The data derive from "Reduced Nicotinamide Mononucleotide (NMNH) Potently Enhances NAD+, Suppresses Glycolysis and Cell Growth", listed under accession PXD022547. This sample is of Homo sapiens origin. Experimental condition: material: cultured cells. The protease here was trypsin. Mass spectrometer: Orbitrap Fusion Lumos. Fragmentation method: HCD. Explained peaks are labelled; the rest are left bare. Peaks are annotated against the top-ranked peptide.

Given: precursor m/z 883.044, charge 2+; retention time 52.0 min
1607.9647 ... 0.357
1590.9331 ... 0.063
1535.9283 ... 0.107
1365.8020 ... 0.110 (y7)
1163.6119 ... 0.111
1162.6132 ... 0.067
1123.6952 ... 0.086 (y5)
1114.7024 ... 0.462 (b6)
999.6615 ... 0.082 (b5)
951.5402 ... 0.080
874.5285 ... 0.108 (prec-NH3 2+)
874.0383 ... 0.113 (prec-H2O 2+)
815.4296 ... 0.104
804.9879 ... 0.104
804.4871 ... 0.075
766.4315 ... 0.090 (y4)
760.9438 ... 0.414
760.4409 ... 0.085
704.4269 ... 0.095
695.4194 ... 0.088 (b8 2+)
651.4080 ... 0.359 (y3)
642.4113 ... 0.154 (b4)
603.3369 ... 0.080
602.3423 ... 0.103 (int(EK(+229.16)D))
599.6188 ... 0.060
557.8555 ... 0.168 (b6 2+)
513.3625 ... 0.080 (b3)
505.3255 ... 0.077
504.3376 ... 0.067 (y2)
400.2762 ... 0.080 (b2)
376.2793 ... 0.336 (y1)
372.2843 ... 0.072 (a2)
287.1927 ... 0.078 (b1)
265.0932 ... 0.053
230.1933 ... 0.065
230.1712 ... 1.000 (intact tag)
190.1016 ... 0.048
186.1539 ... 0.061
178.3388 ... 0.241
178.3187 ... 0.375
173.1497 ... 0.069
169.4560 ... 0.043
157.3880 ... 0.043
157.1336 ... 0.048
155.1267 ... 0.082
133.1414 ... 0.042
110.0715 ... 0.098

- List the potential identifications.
  (+229.16)-GLLEK(+229.16)DFQK(+229.16) [0.99]

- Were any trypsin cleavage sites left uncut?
  1, located after K5.